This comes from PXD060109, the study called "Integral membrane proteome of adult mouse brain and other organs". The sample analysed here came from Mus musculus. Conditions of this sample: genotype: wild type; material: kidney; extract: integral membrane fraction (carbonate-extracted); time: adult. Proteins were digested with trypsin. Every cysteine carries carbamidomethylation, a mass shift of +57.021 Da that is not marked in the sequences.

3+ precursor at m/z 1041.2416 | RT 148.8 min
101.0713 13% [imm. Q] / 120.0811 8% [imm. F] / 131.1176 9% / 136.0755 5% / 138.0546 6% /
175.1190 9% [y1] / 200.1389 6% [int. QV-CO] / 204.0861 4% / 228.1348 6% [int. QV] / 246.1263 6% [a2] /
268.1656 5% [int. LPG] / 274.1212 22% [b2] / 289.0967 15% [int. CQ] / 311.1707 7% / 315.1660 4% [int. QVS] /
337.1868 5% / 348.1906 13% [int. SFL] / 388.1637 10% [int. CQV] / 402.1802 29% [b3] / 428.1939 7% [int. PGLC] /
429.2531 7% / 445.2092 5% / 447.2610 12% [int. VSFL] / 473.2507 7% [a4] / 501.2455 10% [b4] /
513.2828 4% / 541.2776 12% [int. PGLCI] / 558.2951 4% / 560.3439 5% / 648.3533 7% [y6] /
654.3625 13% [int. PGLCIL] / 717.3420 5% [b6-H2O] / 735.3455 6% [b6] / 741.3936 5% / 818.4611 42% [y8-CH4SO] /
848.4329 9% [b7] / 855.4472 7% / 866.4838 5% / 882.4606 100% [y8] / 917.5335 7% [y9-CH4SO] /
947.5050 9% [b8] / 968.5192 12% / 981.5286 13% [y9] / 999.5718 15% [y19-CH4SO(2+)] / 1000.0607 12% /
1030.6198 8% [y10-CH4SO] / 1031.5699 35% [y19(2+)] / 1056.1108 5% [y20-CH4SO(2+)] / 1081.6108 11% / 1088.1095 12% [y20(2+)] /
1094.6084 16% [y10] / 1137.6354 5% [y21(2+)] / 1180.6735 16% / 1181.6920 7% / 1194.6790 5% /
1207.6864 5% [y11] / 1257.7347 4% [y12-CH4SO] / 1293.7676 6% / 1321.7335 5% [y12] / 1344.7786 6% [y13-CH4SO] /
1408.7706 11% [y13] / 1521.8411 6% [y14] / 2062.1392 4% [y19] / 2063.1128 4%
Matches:
  LCQVSFLVLPGLCILSNILVPHGM[Oxidation]GVLR	0.99
Modified residues: oxidation on M24 | Molecular formula: C141H237N37O36S3 | Theoretical neutral mass: 3120.7014 Da | Precursor mass error: +0.5 ppm | Cleavages seen: 16 of 27 | Taxon: Mus musculus | Order taken from the database: L1-C2, S5-F6, P10-I14, P21-H22, G23-L27